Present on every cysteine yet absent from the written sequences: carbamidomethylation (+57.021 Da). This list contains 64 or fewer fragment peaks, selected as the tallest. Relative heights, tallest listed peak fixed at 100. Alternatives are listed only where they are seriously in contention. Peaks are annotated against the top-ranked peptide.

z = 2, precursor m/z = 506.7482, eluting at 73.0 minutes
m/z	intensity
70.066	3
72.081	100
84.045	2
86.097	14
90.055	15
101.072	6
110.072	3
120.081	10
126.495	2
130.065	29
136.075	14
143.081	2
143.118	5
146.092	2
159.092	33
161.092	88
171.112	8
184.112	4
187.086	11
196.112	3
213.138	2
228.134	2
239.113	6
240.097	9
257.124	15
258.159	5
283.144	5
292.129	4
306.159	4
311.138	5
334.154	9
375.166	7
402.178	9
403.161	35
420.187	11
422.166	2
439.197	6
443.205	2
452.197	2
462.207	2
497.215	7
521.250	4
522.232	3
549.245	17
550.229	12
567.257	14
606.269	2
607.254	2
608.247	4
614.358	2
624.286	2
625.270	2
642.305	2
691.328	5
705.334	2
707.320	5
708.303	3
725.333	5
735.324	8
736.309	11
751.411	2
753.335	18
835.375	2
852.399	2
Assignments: 90.06 [y1 +A] | 161.09 [y2 +A] | 257.12 [b2 +QQ] | 420.19 [b3 +Y] | 567.26 [b4 +F] | 753.34 [b5 +W] | 852.40 [b6 +V] | 143.08 [y2-18] | 239.11 [b2-18] | 240.10 [b2-17] | 402.18 [b3-18] | 403.16 [b3-17] | 549.25 [b4-18] | 550.23 [b4-17] | 735.32 [b5-18] | 736.31 [b5-17] | 835.38 [b6-17] | 101.07 [a1] | 143.12 [int. VA-28] | 171.11 [int. VA] | 283.14 [int. YF-28] | 292.13 [int. QY] | 306.16 [int. FW-28] | 311.14 [int. YF] | 334.15 [int. FW] | 439.20 [int. QYF] | 497.22 [int. YFW] | 72.08 [immonium V] | 84.05 [immonium Q-17] | 120.08 [immonium F] | 136.08 [immonium Y] | 159.09 [immonium W]
Sequence: QQYFWVAA - 99%
Mods: none
Molecular formula: C50H65N11O12
Mass error: +0.4 ppm
Intensity explained: 78%
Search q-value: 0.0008
Organism: Sordaria macrospora
Termini: one end was not made by the enzyme

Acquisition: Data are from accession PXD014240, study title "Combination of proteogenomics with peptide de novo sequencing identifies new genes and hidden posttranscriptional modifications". In terms of species, the sample is from Sordaria macrospora. Sample conditions: strain: R19027 (wild type); genotype: wild type; genome: PRJNA391581; material: mycelium; time: 7 days; medium: BMM liquid medium; method: trypsin digestion, pH 8. Proteins were subjected to digestion with trypsin.